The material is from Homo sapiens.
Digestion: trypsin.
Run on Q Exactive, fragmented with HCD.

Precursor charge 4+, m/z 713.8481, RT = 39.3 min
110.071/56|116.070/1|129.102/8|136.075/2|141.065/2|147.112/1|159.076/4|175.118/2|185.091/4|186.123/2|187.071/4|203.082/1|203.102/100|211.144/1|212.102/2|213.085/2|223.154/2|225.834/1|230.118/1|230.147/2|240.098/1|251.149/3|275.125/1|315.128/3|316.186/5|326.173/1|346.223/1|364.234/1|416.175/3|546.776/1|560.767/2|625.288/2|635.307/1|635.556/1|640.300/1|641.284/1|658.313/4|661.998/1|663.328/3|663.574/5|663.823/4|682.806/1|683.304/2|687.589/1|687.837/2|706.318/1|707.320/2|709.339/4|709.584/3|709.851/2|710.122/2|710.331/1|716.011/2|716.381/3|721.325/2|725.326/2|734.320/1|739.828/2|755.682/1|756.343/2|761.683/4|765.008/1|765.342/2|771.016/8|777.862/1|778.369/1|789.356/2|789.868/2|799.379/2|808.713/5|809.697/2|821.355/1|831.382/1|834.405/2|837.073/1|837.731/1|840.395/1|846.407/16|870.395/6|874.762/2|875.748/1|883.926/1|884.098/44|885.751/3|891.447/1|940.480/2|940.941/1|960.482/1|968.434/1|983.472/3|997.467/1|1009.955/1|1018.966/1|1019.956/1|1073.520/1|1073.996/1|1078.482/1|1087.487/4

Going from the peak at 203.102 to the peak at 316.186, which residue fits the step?
The spacing comes out at 113.084. That corresponds to leucine or isoleucine (L/I), residue mass 113.084.

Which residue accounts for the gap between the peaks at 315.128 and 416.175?
Subtraction gives 101.047, which matches the residue mass of threonine (T) (101.048).

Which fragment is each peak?
110.07 -> Imm-H, 159.08 -> a2, 185.09 -> y2-H2O, 187.07 -> b2, 203.10 -> y2, 211.14 -> IP internal, 212.10 -> NP internal, 213.09 -> PD internal, 223.15 -> LH-CO internal, 230.15 -> TK internal, 251.15 -> LH internal, 275.13 -> HH internal, 315.13 -> b3, 316.19 -> y3, 326.17 -> PDL internal, 364.23 -> HII internal, 416.18 -> b4, 560.77 -> b10 2+, 625.29 -> b11 2+, 640.30 -> b6-H2O, 641.28 -> b6-NH3, 658.31 -> b6, 682.81 -> b12 2+, 683.30 -> b12 2+ isotope, 709.34 -> parent-H2O 4+, 709.58 -> parent-NH3 4+, 725.33 -> b19 3+, 739.83 -> b13 2+, 771.02 -> b20 3+, 789.36 -> b14 2+, 808.71 -> b21 3+, 831.38 -> b15-NH3 2+, 846.41 -> b22 3+, 870.40 -> b8, 884.10 -> b23 3+, 968.43 -> b17 2+, 983.47 -> b9, 1009.96 -> b18-H2O 2+, 1018.97 -> b18 2+, 1078.48 -> b19-H2O 2+, 1087.49 -> b19 2+

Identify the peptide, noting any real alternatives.
GEQTKNPDLHEDNVTEQTHHIIIPS, very high

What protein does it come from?
SWI/SNF complex subunit SMARCC2 (SMARCC2, Q8TAQ2), residues 404 to 428.

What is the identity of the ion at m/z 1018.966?
mz=1018.966; ion=b18 2+; description=the first 18 residues (GEQTKNPDLHEDNVTEQT), charge 2+

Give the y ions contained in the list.
y2 and y3.

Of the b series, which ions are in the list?
b2, b3, b4, b6, b8, b9, b10, b11, b12, b13, b14, b17, b18, b19, b20, b21, b22 and b23.